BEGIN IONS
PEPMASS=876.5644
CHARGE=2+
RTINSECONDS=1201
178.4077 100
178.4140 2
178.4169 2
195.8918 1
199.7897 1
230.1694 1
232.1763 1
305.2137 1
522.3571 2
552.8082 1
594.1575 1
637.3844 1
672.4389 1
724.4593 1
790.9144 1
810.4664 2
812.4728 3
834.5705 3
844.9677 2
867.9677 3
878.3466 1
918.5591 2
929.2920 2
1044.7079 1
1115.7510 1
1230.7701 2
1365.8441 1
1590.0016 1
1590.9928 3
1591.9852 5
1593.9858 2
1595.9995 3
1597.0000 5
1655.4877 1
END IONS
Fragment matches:
- 305.2137: tag ion
- 522.3571: y2
- 637.3844: y3
- 834.5705: b2
- 918.5591: y6
- 1044.7079: b4
- 1115.7510: b5
- 1230.7701: b6
Hits:
- [TMTpro]-PK[TMTpro]PIADAK[TMTpro] (moderate)
Neutral mass: 1751.114 Da

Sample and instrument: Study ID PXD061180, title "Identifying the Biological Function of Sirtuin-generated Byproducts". The origin of the sample is Homo sapiens. Conditions of this sample: strain: HCT116; material: cell lysate; extract: soluble fraction after 48-58 °C heat gradient; multiplexed treatments: water control, O-acetyl-ADP-ribose, ADP-ribose, nicotinamide, NAD, AMP (1 mM each). Enzymatic digestion was performed using trypsin. Acquired on Orbitrap Fusion Lumos with HCD.